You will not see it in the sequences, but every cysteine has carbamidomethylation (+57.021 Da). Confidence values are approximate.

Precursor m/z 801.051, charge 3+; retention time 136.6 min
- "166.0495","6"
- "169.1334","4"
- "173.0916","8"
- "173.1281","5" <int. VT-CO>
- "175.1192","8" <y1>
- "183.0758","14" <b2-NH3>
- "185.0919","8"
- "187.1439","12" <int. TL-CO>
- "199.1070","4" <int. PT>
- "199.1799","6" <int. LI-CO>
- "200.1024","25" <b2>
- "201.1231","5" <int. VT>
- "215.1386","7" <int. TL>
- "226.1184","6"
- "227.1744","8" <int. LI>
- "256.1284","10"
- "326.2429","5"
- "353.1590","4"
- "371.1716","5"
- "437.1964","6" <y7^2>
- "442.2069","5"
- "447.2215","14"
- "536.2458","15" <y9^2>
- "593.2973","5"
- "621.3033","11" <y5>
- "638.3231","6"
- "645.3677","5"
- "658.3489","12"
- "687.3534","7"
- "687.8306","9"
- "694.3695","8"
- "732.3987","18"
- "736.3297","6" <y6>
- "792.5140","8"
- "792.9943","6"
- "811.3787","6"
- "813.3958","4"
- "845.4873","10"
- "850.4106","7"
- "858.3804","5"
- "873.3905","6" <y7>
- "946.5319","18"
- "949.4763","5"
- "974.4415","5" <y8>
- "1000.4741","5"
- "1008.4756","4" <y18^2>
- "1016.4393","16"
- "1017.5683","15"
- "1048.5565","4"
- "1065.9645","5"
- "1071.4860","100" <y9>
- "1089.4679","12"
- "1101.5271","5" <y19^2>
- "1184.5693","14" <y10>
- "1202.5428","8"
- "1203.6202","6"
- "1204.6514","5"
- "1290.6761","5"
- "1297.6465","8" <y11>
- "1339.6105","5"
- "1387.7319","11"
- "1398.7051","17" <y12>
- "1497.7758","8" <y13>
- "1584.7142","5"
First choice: AQWGSN(deam)MQVTLIPTHDSEVMR 65%; alternatively AQWGSNMQ(deam)VTLIPTHDSEVMR 20%; alternatively AQWGSNMQVTLIPTHDSEVMR at M+1 15%
Neutral mass: 2400.131 Da

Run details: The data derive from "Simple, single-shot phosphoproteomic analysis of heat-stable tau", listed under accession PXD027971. The study's record names Macaca mulatta and Rattus norvegicus. Conditions of this sample: material: dorsolateral prefrontal cortex; time: 19.5 years of age; age group: aged, low tau phosphorylation; extract: heat-stable fraction, total lysate (unenriched). The peptides come from proteins digested with trypsin. The instrument used was Q Exactive.